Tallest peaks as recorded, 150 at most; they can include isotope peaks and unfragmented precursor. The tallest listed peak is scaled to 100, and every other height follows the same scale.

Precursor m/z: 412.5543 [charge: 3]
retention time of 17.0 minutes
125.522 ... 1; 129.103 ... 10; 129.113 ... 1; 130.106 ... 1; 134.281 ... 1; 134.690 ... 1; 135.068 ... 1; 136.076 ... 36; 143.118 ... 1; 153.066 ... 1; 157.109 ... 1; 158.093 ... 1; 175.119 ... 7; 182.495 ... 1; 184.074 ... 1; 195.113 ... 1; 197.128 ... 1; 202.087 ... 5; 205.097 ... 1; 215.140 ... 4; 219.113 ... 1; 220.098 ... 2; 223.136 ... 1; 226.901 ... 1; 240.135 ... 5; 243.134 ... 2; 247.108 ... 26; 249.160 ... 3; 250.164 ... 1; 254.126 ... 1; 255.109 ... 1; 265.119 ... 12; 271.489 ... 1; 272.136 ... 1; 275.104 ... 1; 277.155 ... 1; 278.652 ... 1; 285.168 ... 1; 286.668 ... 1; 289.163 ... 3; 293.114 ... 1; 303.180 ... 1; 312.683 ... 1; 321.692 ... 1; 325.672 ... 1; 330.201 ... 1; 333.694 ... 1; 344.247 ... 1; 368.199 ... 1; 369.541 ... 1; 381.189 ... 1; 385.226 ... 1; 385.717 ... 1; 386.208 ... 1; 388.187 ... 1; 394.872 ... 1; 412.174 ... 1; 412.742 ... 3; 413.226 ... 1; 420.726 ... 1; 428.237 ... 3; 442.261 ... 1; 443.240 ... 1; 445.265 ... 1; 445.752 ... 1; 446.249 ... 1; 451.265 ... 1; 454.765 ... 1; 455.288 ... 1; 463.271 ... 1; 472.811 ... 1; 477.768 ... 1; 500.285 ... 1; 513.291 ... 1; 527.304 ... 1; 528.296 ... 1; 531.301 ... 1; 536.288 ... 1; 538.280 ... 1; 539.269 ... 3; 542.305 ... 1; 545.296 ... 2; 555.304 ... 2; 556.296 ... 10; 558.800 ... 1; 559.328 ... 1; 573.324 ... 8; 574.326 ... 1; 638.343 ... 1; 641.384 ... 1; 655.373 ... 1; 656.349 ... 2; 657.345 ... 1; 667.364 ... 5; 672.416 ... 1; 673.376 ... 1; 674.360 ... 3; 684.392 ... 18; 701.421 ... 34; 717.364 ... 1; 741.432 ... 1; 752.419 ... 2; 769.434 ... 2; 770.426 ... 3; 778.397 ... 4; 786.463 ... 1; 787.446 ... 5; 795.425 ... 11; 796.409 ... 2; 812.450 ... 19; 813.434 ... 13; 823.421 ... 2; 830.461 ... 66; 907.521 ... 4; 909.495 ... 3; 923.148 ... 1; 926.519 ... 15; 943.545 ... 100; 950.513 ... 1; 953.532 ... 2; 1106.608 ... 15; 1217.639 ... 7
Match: EYLEKQRNR 99%
Modified residues: none | Elemental formula: C52H86N18O17 | Calculated monoisotopic mass: 1234.6418 Da | Precursor mass error: -0.6 ppm | Intensity explained: 72% | Bonds covered: 8 of 8 | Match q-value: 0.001
Interpreted peaks: y1+ +R at 175.119, y2+ +N at 289.163, y3+ +R at 445.265, y3++ at 223.136, y4+ +Q at 573.324, y5+ +K at 701.421, y6+ +E at 830.461, y7+ +L at 943.545, y8+ +Y at 1106.608, y8+++ at 369.541, b2+ +EY at 293.114, y1-H2O+ at 157.109, y1-NH3+ at 158.093, y2-NH3+ at 272.136, y3-NH3+ at 428.237, y4-NH3+ at 556.296, y4-NH3++ at 278.652, y5-NH3+ at 684.392, y6-H2O+ at 812.450, y6-NH3+ at 813.434, y7-NH3+ at 926.519, y7-H2O++ at 463.271, y8-NH3++ at 545.296, b2-H2O+ at 275.104, b3-H2O+ at 388.187, a2+ at 265.119, LE-CO internal at 215.140, LE internal at 243.134, YL-CO internal at 249.160, YL internal at 277.155, QR internal at 285.168, KQRN internal at 527.304, EKQR internal at 542.305, R immonium at 129.113, Y immonium at 136.076, YL-CO internal iso1 at 250.164, y4+ iso1 at 574.326

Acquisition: This one is from Homo sapiens. Was there a digestion step? No, the peptides were measured without protease treatment. Spectra were acquired on orbitrap.